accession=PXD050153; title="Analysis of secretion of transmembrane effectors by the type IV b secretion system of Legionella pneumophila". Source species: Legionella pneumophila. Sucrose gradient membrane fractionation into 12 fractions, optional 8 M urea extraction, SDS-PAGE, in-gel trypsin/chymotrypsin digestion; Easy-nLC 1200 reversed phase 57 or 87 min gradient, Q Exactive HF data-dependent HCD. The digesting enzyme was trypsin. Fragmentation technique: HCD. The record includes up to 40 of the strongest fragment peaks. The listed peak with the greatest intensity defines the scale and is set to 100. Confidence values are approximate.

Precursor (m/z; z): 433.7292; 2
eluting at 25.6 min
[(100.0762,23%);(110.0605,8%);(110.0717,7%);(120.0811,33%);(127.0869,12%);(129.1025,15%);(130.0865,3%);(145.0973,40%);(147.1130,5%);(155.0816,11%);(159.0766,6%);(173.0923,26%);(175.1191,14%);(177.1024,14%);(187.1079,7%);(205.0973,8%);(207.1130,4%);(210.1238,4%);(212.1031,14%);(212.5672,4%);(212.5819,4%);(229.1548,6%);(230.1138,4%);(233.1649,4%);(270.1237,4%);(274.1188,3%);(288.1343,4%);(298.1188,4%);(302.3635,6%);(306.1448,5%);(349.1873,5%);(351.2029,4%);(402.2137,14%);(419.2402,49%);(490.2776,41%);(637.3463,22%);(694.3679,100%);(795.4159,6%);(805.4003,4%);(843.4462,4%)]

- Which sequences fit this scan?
  ATGFAPFR, 99%

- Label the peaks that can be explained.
  120.0811  Imm-F
145.0973  a2
155.0816  b2-H2O
159.0766  int. TG
173.0923  b2
175.1191  y1
177.1024  int. GF-CO
205.0973  int. GF
212.1031  b3-H2O
230.1138  b3
288.1343  int. TGF-H2O
306.1448  int. TGF
402.2137  y3-NH3
419.2402  y3
490.2776  y4
637.3463  y5
694.3679  y6
795.4159  y7

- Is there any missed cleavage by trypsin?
  No site was missed.

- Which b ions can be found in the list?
  b2 and b3.

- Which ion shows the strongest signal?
  The peak at m/z 694.3679 belongs to y6, i.e. the last 6 residues (GFAPFR), charge 1+.